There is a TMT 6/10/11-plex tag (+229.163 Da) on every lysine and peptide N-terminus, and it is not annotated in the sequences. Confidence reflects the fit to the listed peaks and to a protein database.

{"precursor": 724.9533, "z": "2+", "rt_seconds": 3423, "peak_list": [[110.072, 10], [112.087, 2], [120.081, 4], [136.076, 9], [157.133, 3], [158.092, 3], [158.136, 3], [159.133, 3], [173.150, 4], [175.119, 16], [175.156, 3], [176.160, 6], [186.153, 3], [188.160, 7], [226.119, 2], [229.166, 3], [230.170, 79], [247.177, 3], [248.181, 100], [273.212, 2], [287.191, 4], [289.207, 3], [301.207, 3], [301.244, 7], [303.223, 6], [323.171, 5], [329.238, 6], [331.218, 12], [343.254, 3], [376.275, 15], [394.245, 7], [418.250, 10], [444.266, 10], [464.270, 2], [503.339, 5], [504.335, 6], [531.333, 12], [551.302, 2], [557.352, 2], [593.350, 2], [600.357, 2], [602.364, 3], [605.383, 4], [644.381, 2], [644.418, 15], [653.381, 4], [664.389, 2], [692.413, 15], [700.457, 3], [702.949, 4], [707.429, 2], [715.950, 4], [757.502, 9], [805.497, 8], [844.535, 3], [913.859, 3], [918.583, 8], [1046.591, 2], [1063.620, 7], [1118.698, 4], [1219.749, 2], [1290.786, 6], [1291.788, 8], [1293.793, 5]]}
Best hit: TSILISTQK [99%]
Formula: C59[13C]8H119N13[15N]2O19
Theoretical neutral mass: 1447.9016 Da
Precursor error: -6.6 ppm
Share of listed intensity explained: 43%
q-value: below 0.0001
Measured neutral mass: 1447.892 Da
Residues the ladder does not order: none
Peak annotations: 230.170 (whole tag) | 644.418 (b4+) | 376.275 (y1+) | 692.413 (y4+) | 331.218 (b1+) | 531.333 (b3+) | 418.250 (b2+) | 757.502 (b5+) | 918.583 (y6+) | 805.497 (y5+) | 394.245 (y5-H2O++) | 303.223 (a1+) | 504.335 (y2+) | 503.339 (a3+) | 605.383 (y3+) | 715.950 (p-H2O++) | 1118.698 (y8+) | 844.535 (b6+)

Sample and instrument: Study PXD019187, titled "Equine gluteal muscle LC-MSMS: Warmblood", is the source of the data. The specimen is from Equus caballus. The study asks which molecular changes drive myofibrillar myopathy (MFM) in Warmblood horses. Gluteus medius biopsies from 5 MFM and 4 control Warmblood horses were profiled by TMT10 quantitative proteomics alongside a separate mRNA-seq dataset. Sample details: strain: Warmblood; material: gluteus medius muscle; mixed groups: myofibrillar myopathy and control horses in one TMT10 set; extract: RIPA buffer protein extract, tryptic peptides. The digestion used trypsin. The mass spectrometer was Q Exactive HF.